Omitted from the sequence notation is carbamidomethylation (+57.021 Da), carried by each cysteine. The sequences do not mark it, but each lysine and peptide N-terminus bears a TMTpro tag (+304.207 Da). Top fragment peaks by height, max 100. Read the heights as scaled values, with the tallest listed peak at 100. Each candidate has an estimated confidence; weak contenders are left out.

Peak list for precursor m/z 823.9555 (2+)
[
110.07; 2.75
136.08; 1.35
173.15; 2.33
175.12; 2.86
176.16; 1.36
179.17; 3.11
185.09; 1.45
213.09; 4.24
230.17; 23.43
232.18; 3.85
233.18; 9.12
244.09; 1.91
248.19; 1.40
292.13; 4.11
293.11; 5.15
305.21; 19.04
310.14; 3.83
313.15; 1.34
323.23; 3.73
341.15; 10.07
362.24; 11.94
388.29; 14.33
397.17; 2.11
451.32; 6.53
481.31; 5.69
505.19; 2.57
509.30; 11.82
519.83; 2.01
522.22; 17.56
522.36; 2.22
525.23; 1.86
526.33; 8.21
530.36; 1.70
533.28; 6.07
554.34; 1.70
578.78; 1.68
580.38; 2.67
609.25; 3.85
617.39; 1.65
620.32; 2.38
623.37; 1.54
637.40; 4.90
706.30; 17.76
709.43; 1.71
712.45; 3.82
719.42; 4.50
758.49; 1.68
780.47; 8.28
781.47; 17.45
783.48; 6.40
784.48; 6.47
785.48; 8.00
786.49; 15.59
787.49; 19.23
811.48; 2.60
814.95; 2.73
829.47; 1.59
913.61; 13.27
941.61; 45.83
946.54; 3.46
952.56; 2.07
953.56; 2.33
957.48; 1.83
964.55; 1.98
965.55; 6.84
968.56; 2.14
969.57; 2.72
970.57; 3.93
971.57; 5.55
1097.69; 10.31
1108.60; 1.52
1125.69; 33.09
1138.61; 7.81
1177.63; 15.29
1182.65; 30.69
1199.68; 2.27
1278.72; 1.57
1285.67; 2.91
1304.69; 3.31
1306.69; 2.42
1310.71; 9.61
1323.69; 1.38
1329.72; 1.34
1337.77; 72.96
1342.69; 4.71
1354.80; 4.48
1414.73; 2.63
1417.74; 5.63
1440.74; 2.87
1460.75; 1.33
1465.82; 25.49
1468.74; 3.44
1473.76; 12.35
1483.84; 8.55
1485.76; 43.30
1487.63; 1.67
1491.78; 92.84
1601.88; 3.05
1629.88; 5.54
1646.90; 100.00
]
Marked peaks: 310.14 y2; 522.22 y4; 609.25 y5; 706.30 y6; 1138.61 y7; 1285.67 y8; 362.24 b1; 509.30 b2; 941.61 b3; 519.83 b4²⁺; 1125.69 b5; 1337.77 b7; 1465.82 b8; 292.13 y2-H2O; 293.11 y2-NH3; 505.19 y4-NH3; 554.34 b5-H2O²⁺; 481.31 a2; 913.61 a3; 1097.69 a5; 814.95 precursor-H2O²⁺; 1646.90 precursor; 341.15 int(PDQ); 397.17 int(PSPD); 525.23 int(PSPDQ); 617.39 int(KPS); 136.08 imm(Y); 305.21 tag ion
Rank 1: GFKPSPDQY
Assignment confidence: almost certain
Modified residues: only the fixed ones
Theoretical neutral mass: 1645.8961 Da
Error: +0.2 ppm
Explained intensity: 46%
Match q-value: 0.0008
Taxon: Python bivittatus
Precursor neutral mass: 1645.896 Da
Termini: one end was not made by the enzyme

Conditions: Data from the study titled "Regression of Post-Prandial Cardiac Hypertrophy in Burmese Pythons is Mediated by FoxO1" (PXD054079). The analysed material came from Python bivittatus. Sample details: material: heart ventricle tissue; mixed: pooled feeding timepoints (TMT multiplex). Peptides were produced with trypsin as the protease. Instrument of acquisition: Q Exactive HF-X. Charge deconvolution was applied to those fragments whose charge was readable.